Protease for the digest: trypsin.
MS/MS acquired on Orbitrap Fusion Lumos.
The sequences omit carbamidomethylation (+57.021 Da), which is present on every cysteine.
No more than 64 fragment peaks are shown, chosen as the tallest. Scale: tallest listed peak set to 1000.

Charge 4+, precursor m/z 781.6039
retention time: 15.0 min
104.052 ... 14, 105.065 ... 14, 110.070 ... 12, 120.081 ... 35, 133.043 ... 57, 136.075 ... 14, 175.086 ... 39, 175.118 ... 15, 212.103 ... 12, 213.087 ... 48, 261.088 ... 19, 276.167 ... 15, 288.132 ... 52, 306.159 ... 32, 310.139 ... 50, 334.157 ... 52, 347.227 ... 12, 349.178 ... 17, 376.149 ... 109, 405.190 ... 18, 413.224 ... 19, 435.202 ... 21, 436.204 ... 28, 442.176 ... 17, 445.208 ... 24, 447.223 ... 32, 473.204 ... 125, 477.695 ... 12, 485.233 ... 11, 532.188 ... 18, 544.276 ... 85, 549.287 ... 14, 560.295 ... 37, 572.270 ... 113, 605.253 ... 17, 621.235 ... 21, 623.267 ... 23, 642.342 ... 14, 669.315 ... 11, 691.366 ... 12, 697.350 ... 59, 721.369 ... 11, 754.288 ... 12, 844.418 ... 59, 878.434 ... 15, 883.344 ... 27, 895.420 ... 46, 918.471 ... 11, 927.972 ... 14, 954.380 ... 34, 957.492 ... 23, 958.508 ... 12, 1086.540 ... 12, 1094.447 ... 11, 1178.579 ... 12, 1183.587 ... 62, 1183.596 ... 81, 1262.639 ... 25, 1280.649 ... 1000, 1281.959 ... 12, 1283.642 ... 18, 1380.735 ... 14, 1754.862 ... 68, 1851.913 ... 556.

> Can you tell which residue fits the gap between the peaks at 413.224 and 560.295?
The peaks are 147.071 apart, matching phenylalanine (F) with residue mass 147.068.

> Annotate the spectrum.
175.118 y1 +R, 276.167 y2 +T, 413.224 y3 +H, 560.295 y4 +F, 697.350 y5 +H, 349.178 y5^2, 844.418 y6 +F, 957.492 y7 +I, 1086.540 y8 +E, 1183.596 y9 +P, 1280.649 y10 +P, 1754.862 y14, 1851.913 y15 +P, 334.157 b2 +FW, 405.190 b3 +A, 623.267 b5 +SM, 883.344 b7 +ME, 954.380 b8 +A, 1262.639 y10-H2O, 605.253 b5-H2O, 1094.447 b10-H2O, 306.159 a2, 213.087 internal PD, 261.088 internal ME, 310.139 internal PPD, 376.149 internal PDY, 442.176 internal SCPP, 473.204 internal PPDY, 572.270 internal PPDYV, 721.369 internal PPEIFH, 104.052 imm(M), 110.070 imm(H), 120.081 imm(F), 133.043 imm(C(cam)), 136.075 imm(Y)

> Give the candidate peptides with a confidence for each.
FWASMMEAASCPPDYVPPEIFHFHTR (confidence 0.99)

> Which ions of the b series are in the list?
b2, b3, b5, b7 and b8.